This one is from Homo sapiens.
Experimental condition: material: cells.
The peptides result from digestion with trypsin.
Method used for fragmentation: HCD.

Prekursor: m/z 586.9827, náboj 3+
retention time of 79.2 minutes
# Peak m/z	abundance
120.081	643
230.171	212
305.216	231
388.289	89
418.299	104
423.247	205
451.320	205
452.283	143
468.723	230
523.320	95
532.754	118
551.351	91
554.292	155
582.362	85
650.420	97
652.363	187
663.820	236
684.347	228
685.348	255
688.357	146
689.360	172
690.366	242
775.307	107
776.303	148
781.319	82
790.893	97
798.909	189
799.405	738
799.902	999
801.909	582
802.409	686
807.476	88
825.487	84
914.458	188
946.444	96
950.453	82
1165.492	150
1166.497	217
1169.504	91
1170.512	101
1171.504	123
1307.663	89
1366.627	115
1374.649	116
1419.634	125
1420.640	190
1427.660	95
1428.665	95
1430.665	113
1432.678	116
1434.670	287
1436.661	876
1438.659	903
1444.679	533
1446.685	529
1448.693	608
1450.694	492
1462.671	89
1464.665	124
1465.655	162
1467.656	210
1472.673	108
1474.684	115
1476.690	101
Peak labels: no assignments
Proposed peptide: unidentified